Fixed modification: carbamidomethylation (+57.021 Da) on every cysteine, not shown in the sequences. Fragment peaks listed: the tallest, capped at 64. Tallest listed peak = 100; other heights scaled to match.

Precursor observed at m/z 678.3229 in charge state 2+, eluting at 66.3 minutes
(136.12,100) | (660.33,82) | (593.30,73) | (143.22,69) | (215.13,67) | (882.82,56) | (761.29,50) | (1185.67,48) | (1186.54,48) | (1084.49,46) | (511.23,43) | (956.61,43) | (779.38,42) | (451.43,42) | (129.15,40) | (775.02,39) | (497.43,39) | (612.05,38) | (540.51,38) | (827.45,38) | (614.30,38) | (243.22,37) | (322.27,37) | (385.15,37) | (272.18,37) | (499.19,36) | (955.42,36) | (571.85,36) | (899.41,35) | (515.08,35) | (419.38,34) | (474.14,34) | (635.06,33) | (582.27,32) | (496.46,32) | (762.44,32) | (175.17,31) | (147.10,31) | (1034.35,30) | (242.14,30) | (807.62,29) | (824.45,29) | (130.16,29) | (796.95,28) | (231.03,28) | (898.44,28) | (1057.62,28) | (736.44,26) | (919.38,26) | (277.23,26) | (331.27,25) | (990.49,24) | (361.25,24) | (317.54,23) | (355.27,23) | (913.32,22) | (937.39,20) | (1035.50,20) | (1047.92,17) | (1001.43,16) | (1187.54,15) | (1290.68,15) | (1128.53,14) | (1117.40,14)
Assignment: GLTEGHFYEFR, probability 99%
Modifications: none | Chemical formula: C63H86N16O18 | Cleavages seen: 9 of 10 | Species: Danio rerio | Precursor neutral mass: 1354.631 Da | Specificity: one end was not made by the enzyme
Annotated peaks: immonium Y at 136.12, a2 at 143.22, y1 at 175.17, b3 at 272.18, y2 at 322.27, y3 at 451.43, y9(2+) at 593.30, y4 at 614.30, y5 at 761.29, y5 13C at 762.44, y6 at 898.44, y7-H2O at 937.39, y7 at 955.42, b9 at 1034.35, b9 13C at 1035.50, y8 at 1084.49, y9 at 1185.67

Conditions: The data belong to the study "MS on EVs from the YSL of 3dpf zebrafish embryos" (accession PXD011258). The sample was prepared from Danio rerio. Recorded for this sample: material: extracellular vesicles. The proteins had been digested by trypsin. Setup: LTQ Orbitrap, HCD. The fragment scans are low resolution (about ±0.5 m/z).